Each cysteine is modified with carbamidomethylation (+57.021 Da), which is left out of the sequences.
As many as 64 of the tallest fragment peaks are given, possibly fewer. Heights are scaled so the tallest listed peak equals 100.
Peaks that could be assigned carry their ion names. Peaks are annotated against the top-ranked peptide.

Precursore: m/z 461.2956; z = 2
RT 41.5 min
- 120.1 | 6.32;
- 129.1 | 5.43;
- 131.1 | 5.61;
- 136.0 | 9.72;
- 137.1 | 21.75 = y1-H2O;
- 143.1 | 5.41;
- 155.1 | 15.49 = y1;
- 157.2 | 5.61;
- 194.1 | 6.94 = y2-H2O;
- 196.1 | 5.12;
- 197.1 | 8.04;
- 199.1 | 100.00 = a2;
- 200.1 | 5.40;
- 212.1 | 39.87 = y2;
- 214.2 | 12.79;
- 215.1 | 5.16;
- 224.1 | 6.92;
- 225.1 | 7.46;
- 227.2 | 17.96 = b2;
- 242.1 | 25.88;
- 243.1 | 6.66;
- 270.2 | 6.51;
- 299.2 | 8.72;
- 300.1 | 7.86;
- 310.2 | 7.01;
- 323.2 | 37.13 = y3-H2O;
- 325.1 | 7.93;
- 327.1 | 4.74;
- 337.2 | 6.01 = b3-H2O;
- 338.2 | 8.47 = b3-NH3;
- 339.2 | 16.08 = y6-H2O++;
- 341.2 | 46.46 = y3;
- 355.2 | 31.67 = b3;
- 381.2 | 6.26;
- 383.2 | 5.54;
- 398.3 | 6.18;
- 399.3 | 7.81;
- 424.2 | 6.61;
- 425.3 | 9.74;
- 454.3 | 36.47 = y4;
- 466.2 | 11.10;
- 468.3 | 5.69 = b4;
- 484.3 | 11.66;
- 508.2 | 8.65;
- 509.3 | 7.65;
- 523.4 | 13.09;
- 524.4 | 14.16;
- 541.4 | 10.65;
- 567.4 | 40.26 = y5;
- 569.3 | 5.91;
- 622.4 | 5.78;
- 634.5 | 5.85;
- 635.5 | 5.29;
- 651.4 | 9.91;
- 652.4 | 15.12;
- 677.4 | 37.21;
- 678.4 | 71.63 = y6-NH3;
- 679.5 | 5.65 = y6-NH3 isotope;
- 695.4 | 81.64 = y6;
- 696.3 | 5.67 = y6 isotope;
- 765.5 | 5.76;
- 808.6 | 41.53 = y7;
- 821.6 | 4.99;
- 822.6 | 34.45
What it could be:
* IIQLIEGK(+8): firm, 99%
Calculated mass: 920.5786 Da
Precursor error: -2.1 ppm
Bond coverage: 7 of 7
Source protein: 3'(2'),5'-bisphosphate nucleotidase 1 (BPNT1, O95861)
Residues: 225-232
Residues whose order the peaks leave open: none

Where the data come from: The sample derives from Homo sapiens. Sample conditions: strain: HEK293 Flp-In T-REx; material: whole cell lysate; medium: SILAC DMEM high glucose with 10% dialyzed FBS; time: 72 h after siRNA transfection; silac mix: TRABD siRNA versus non-targeting siRNA. Cleavage enzyme: trypsin. The measurements used Orbitrap Ascend as the mass spectrometer and HCD for fragmentation. The fragment scans are low resolution (about ±0.5 m/z).